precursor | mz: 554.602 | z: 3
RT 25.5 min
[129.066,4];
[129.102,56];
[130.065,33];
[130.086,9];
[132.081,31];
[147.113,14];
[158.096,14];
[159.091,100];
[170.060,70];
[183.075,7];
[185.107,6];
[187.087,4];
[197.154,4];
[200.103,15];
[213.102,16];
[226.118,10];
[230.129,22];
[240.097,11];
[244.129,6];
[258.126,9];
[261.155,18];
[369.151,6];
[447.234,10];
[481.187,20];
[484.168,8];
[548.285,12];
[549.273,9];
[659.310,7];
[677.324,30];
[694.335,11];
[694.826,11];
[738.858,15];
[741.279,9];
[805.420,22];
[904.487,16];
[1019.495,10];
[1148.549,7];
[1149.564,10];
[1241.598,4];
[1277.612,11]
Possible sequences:
  WAQQEDVKETWNK | almost certain
Elemental formula: C74H108N20O24; Theoretical neutral mass: 1660.7845 Da; Share of listed intensity explained: 55%; Bond coverage: 9 of 12; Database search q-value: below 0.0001; Protein match: PRISE-like Rossmann-fold domain-containing protein (SMACR_01570, A0A8S8ZZ94); Protein positions: 336-348; Residues whose order the peaks leave open: W1-A2, E5-D6
Peak labels:
  129.102 y1-H2O+
  130.086 y1-NH3+
  147.113 y1+
  159.091 imm. W
  200.103 int(AQ)
  230.129 a2+
  244.129 y2-NH3+
  258.126 b2+
  261.155 y2+
  369.151 b3-NH3+
  447.234 y3+
  548.285 y4+
  659.310 y5-H2O+
  677.324 y5+
  694.335 y11-NH3++
  741.279 b6-NH3+
  805.420 y6+
  904.487 y7+
  1148.549 y9+

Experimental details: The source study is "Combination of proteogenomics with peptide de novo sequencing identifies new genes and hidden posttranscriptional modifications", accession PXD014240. Sample origin: Sordaria macrospora. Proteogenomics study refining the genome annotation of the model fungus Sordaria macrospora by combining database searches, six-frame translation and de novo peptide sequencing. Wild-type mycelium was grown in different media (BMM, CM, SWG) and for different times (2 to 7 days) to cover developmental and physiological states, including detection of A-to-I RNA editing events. The peptides result from digestion with trypsin.